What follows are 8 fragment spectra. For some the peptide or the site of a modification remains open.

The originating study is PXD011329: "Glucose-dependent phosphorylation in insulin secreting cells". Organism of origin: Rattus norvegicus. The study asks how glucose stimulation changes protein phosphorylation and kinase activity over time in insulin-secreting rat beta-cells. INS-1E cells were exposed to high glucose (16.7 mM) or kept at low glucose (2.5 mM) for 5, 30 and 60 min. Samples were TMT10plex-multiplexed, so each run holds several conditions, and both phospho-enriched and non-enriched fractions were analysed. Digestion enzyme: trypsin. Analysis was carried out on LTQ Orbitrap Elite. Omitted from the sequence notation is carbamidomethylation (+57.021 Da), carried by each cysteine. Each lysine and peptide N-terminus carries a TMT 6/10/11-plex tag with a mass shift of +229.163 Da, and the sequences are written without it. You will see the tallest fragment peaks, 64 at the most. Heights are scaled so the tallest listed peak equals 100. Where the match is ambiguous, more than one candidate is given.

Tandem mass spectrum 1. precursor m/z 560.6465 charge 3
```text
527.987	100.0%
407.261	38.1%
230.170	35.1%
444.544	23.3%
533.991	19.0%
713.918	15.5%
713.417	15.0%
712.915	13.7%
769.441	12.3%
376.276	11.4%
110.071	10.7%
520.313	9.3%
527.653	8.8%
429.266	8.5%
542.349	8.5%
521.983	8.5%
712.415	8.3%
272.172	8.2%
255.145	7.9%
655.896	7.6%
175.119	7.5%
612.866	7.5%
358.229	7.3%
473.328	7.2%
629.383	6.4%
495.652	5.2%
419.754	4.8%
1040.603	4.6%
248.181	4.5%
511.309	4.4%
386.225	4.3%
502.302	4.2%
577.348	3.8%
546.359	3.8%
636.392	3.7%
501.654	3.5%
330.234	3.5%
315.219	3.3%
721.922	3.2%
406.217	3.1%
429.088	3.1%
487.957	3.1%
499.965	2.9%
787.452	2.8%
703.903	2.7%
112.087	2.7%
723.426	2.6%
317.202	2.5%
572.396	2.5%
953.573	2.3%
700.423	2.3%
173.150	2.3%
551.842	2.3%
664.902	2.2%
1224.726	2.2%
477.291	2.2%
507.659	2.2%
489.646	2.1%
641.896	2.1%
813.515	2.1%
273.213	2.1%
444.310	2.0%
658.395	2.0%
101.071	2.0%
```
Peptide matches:
#1 QALSAS(ph)PSKPR (99%)
Mass error: +0.2 ppm; Matched intensity: 55%
What each peak is:
| m/z | ion |
|---|---|
| 101.07 | immonium Q |
| 112.09 | immonium R-NH3 |
| 175.12 | y1 |
| 230.17 | whole tag |
| 255.15 | y2-NH3 |
| 272.17 | y2 |
| 315.22 | y3^2 |
| 330.23 | a1 |
| 358.23 | b1 |
| 407.26 | y5^2 |
| 429.27 | b2 |
| 477.29 | y7-H3PO4^2 |
| 527.99 | precursor-H3PO4^3 |
| 542.35 | b3 |
| 577.35 | y9-H3PO4^2 |
| 612.87 | y10-H3PO4^2 |
| 629.38 | b4 |
| 655.90 | b9-H3PO4^2 |
| 700.42 | b5 |
| 769.44 | b6-H3PO4 |
| 813.52 | y5 |
| 953.57 | y7-H3PO4 |
| 1040.60 | y8-H3PO4 |
| 1224.73 | y10-H3PO4 |

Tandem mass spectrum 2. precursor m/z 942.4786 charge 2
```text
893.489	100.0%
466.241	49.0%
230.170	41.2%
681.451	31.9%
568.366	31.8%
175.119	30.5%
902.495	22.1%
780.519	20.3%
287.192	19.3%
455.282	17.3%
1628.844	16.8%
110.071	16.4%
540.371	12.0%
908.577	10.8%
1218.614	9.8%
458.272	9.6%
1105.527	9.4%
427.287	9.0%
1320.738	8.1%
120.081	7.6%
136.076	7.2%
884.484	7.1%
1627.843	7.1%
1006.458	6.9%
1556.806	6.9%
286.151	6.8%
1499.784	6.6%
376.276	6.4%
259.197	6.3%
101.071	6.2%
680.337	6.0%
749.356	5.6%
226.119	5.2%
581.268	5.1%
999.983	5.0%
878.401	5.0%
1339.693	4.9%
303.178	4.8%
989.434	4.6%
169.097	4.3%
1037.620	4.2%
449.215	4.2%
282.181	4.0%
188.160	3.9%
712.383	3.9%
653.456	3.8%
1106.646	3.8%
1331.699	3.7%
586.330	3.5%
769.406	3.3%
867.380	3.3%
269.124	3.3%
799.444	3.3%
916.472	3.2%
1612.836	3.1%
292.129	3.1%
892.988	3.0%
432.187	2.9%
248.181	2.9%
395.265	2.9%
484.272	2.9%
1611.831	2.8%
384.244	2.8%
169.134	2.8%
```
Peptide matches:
#1 GPALLVQES(ph)VDYQR (99%)
Mass error: +1.8 ppm; Matched intensity: 75%
What each peak is:
| m/z | ion |
|---|---|
| 101.07 | immonium Q |
| 136.08 | immonium Y |
| 169.10 | int(PA) |
| 175.12 | y1 |
| 230.17 | whole tag |
| 259.20 | a1 |
| 282.18 | int(PAL) |
| 286.15 | y2-NH3 |
| 287.19 | b1 |
| 292.13 | int(YQ) |
| 303.18 | y2 |
| 384.24 | b2 |
| 395.27 | int(PALL) |
| 427.29 | a3 |
| 449.22 | y3-NH3 |
| 455.28 | b3 |
| 466.24 | y3 |
| 540.37 | a4 |
| 568.37 | b4 |
| 581.27 | y4 |
| 653.46 | a5 |
| 680.34 | y5 |
| 681.45 | b5 |
| 749.36 | y6-H3PO4 |
| 780.52 | b6 |
| 878.40 | y7-H3PO4 |
| 893.49 | precursor-H3PO4^2 |
| 908.58 | b7 |
| 1006.46 | y8-H3PO4 |
| 1037.62 | b8 |
| 1105.53 | y9-H3PO4 |
| 1106.65 | b9-H3PO4 |
| 1218.61 | y10-H3PO4 |
| 1320.74 | b11-H3PO4 |
| 1331.70 | y11-H3PO4 |
| 1499.78 | y13-H3PO4 |

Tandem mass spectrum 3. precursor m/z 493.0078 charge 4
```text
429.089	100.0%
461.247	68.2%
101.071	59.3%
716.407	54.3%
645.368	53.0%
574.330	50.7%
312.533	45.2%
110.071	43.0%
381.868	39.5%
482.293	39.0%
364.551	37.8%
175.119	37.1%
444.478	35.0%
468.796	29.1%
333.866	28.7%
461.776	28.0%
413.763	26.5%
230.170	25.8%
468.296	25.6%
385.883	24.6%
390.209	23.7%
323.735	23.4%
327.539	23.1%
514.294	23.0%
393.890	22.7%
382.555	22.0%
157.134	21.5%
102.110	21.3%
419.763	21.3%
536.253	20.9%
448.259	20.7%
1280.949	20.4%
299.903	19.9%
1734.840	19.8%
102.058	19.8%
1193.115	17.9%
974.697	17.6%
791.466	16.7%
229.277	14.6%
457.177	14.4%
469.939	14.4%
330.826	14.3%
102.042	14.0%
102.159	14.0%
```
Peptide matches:
#1 KSM(ox)S(ph)HQAAIASQR (70%)
#2 KS(ph)M(ox)SHQAAIASQR (30%)
What each peak is for the first candidate:
| m/z | ion |
|---|---|
| 101.07 | immonium Q |
| 110.07 | immonium H |
| 175.12 | y1 |
| 230.17 | whole tag |
| 390.21 | y3 |
| 461.25 | y4 |
| 514.29 | b5-H3PO4^2 |
| 574.33 | y5 |
| 645.37 | y6 |
| 716.41 | y7 |

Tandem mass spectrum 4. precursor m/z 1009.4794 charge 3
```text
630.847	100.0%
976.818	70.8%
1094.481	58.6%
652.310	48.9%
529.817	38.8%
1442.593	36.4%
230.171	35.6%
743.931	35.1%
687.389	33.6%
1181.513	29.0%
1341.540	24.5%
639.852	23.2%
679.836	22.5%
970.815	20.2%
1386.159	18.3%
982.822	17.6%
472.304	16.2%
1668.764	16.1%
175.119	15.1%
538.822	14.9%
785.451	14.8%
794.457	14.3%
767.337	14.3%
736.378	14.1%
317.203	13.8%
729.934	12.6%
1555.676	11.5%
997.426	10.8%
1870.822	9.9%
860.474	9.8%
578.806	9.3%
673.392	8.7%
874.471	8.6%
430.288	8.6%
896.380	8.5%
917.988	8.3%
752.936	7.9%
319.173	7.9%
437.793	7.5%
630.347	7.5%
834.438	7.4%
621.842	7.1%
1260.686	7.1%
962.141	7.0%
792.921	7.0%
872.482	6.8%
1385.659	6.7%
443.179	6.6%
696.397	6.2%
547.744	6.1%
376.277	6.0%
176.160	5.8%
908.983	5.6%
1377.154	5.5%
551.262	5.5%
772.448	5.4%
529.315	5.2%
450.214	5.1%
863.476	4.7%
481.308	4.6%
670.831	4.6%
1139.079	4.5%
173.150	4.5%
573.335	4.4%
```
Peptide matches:
#1 SLSKS(ph)DSDLLTCSPTEDTTMGSR (90%)
#2 SLS(ph)KSDSDLLTCSPTEDTTMGSR (5%)
Mass error: +4.5 ppm; Matched intensity: 77%
What each peak is for the first candidate:
| m/z | ion |
|---|---|
| 175.12 | y1 |
| 230.17 | whole tag |
| 317.20 | b1 |
| 319.17 | y3 |
| 430.29 | b2 |
| 437.79 | b4^2 |
| 443.18 | int(PTED) |
| 450.21 | y4 |
| 472.30 | b5-H3PO4^2 |
| 529.82 | b6-H3PO4^2 |
| 547.74 | y10^2 |
| 551.26 | y5 |
| 573.34 | b7-H3PO4^2 |
| 578.81 | b6^2 |
| 630.85 | b8-H3PO4^2 |
| 652.31 | y6 |
| 670.83 | b8-H2O^2 |
| 679.84 | b8^2 |
| 687.39 | b9-H3PO4^2 |
| 736.38 | b9^2 |
| 743.93 | b10-H3PO4^2 |
| 767.34 | y7 |
| 792.92 | b10^2 |
| 794.46 | b11-H3PO4^2 |
| 834.44 | b11-H2O^2 |
| 874.47 | b12-H3PO4^2 |
| 896.38 | y8 |
| 917.99 | b13-H3PO4^2 |
| 976.82 | precursor-H3PO4^3 |
| 997.43 | y9 |
| 1094.48 | y10 |
| 1139.08 | b17-H3PO4^2 |
| 1181.51 | y11 |
| 1260.69 | b8-H3PO4 |
| 1341.54 | y12 |
| 1442.59 | y13 |
| 1555.68 | y14 |
| 1668.76 | y15 |
| 1870.82 | y17 |

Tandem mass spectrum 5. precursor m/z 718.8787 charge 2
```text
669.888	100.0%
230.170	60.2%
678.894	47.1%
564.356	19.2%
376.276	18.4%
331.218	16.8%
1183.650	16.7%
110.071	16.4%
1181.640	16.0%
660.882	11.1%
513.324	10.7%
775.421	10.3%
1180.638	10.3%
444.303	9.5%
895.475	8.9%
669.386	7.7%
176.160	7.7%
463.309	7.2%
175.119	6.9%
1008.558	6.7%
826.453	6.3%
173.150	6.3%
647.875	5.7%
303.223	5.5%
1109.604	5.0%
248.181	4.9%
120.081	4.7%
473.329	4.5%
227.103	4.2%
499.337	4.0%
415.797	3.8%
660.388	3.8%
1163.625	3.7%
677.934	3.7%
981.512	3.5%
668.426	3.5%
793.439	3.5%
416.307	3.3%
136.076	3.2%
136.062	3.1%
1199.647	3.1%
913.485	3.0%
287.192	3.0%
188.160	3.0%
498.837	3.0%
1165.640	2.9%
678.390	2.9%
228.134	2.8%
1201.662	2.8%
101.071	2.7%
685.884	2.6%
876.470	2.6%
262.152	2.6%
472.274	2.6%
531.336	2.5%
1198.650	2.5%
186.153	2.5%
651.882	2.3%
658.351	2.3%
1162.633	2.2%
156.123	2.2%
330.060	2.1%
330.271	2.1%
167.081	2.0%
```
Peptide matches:
#1 TLS(ph)FDTSK (99%)
Mass error: +4.4 ppm; Matched intensity: 53%
What each peak is:
| m/z | ion |
|---|---|
| 120.08 | immonium F |
| 230.17 | whole tag |
| 303.22 | a1 |
| 331.22 | b1 |
| 376.28 | y1 |
| 416.31 | a2 |
| 444.30 | b2 |
| 463.31 | y2 |
| 513.32 | b3-H3PO4 |
| 564.36 | y3 |
| 660.39 | b4-H3PO4 |
| 669.89 | precursor-H3PO4^2 |
| 775.42 | b5-H3PO4 |
| 826.45 | y5 |
| 876.47 | b6-H3PO4 |
| 895.48 | y6-H3PO4 |
| 1008.56 | y7-H3PO4 |

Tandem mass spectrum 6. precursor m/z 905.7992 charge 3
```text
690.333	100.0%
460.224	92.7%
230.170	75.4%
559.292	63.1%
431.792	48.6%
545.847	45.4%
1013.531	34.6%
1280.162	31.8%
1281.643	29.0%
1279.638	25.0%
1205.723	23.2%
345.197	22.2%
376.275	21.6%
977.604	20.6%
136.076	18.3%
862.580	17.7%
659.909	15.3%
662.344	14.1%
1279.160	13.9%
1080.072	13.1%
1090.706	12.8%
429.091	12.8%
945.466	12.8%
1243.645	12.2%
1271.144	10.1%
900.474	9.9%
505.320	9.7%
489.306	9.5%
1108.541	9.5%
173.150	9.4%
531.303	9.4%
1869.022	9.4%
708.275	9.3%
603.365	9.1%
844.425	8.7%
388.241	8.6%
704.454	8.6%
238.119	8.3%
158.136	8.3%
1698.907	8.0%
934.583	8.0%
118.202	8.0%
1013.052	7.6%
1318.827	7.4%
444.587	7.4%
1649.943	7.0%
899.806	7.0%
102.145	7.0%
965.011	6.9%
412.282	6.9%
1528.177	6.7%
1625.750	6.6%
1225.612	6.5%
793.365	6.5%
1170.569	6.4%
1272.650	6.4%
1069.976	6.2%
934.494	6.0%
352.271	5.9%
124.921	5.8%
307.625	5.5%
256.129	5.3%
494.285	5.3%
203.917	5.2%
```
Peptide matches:
#1 DDVMPGTYCEIDLDKEK (99%)
Mass error: +0.2 ppm; Matched intensity: 66%
What each peak is:
| m/z | ion |
|---|---|
| 136.08 | immonium Y |
| 230.17 | whole tag |
| 238.12 | int(PGT-H2O) |
| 256.13 | int(PGT) |
| 345.20 | b1 |
| 376.28 | y1 |
| 431.79 | y3^2 |
| 460.22 | b2 |
| 489.31 | y4^2 |
| 505.32 | y2 |
| 531.30 | a3 |
| 545.85 | y5^2 |
| 559.29 | b3 |
| 603.37 | y6^2 |
| 659.91 | y7^2 |
| 662.34 | a4 |
| 690.33 | b4 |
| 862.58 | y3 |
| 899.81 | precursor-H2O^3 |
| 945.47 | b7 |
| 965.01 | y12^2 |
| 977.60 | y4 |
| 1013.53 | y13^2 |
| 1090.71 | y5 |
| 1170.57 | b16^2 |
| 1205.72 | y6 |

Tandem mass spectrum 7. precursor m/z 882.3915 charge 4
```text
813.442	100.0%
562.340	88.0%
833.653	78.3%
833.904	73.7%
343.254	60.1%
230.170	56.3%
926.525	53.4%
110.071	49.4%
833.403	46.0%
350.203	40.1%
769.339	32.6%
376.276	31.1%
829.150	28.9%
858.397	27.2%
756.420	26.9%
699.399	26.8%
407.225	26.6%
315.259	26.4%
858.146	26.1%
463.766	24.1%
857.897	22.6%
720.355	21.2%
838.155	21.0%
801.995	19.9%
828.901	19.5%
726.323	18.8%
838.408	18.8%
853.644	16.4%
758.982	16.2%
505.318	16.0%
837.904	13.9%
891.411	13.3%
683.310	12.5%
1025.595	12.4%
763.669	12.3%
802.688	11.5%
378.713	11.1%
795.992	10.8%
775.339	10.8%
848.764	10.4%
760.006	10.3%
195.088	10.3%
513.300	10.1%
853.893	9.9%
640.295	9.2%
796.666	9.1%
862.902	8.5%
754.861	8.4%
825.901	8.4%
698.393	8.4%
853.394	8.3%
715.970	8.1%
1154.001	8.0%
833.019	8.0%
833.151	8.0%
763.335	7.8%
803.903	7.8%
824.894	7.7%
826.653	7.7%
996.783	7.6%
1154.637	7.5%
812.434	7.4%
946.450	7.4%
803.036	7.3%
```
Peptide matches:
#1 LPEEGGS(ph)SRAEDSS(ph)EGHEEEVLGGHGEK (25%)
#2 LPEEGGS(ph)SRAEDS(ph)SEGHEEEVLGGHGEK (25%)
#3 LPEEGGSS(ph)RAEDSS(ph)EGHEEEVLGGHGEK (25%)
#4 LPEEGGSS(ph)RAEDS(ph)SEGHEEEVLGGHGEK (25%)
What each peak is for the first candidate:
| m/z | ion |
|---|---|
| 110.07 | immonium H |
| 195.09 | int(GH) |
| 230.17 | whole tag |
| 315.26 | a1 |
| 343.25 | b1 |
| 350.20 | y4^2 |
| 376.28 | y1 |
| 378.71 | y5^2 |
| 407.23 | y6^2 |
| 463.77 | y7^2 |
| 505.32 | y2 |
| 513.30 | y8^2 |
| 562.34 | y3 |
| 698.39 | b4 |
| 699.40 | y4 |
| 720.36 | b12-H3PO4^2 |
| 756.42 | y5 |
| 769.34 | b12^2 |
| 803.90 | y13^2 |
| 812.43 | b6 |
| 813.44 | y6 |
| 857.90 | precursor-H3PO4^4 |
| 858.15 | precursor-H3PO4^4 13C |
| 858.40 | precursor-H3PO4^4 13C2 |
| 926.53 | y7 |
| 946.45 | y16-H3PO4^2 |
| 1025.60 | y8 |
| 1154.64 | y9 |

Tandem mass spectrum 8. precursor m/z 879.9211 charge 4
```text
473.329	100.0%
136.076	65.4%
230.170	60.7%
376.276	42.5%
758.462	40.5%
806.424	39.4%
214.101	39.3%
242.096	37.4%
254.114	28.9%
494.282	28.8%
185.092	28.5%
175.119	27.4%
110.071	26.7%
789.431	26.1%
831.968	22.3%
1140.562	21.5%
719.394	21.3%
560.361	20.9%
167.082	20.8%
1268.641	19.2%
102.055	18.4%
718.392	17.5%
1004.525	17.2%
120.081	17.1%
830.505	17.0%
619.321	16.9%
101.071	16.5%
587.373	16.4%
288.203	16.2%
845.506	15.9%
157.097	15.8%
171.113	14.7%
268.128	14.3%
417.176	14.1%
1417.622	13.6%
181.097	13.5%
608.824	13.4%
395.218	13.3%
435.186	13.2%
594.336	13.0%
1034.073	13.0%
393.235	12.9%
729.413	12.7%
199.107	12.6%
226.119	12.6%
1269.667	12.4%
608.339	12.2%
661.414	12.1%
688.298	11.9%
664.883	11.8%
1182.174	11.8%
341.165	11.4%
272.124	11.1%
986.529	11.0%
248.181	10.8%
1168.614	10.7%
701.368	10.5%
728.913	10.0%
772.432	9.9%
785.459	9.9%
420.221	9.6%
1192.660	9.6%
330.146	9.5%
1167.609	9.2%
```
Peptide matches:
#1 YTPQSPTYTPSS(ph)PSYSPSSPSYSPTSPK (30%)
#2 YTPQSPTYTPSSPSYS(ph)PSSPSYSPTSPK (25%)
#3 YTPQSPTYTPSSPSYSPSS(ph)PSYSPTSPK (15%)
#4 YTPQSPTYTPS(ph)SPSYSPSSPSYSPTSPK (5%)
#5 something else (25%)
What each peak is for the first candidate:
| m/z | ion |
|---|---|
| 101.07 | immonium Q |
| 136.08 | immonium Y |
| 230.17 | whole tag |
| 254.11 | int(SPS-H2O) |
| 272.12 | int(SPS) |
| 376.28 | y1 |
| 393.24 | b1 |
| 435.19 | int(PSYS) |
| 473.33 | y2 |
| 494.28 | b2 |
| 560.36 | y3 |
| 661.41 | y4 |
| 719.39 | b4 |
| 758.46 | y5 |
| 806.42 | b5 |
| 845.51 | y6 |
| 986.53 | b7-H2O |
| 1004.53 | b7 |
| 1167.61 | b8 |
| 1168.61 | b8 13C |
| 1192.66 | y9 |
| 1268.64 | b9 |